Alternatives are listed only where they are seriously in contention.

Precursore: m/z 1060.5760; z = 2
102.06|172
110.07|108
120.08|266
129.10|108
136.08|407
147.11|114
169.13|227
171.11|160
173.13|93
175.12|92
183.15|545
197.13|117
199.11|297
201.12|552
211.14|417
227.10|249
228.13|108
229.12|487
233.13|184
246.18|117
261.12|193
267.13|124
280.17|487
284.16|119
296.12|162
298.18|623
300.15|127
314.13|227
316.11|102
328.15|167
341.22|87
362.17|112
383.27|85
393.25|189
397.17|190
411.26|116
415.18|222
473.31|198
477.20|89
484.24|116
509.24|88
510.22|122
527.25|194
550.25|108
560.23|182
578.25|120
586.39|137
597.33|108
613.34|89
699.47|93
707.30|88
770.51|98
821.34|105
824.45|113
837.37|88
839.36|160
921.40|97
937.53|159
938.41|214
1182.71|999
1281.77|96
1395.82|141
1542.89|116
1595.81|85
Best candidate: TPESYFNVPESVALLNIVK - highly likely
Elemental formula: C98H154N22O30 | Precursor mass error: +8.2 ppm | Share of listed intensity explained: 47% | Taxon: Drosophila melanogaster | Measured neutral mass: 2119.137 Da
Annotation:
1182.71 y11
136.08 Imm-Y
199.11 b2
120.08 Imm-F
314.13 int(PES)
415.18 b4
473.31 y4
397.17 b4-H2O
560.23 b5-H2O
102.06 Imm-E
328.15 b3
296.12 int(PES-H2O)
171.11 a2
839.36 b7
1395.82 y13
586.39 y5
300.15 a3
578.25 b5
246.18 y2
1542.89 y14
484.24 int(PESVA)
147.11 y1
550.25 a5
129.10 y1-H2O
821.34 b7-H2O
770.51 y7
921.40 b8-NH3
1281.77 y12
699.47 y6
477.20 int(PESY)
707.30 b6-H2O
341.22 int(LLN)

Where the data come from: Biological source: Drosophila melanogaster. Peptides were generated by digestion with trypsin. The instrument was Q Exactive, and the fragmentation method was HCD.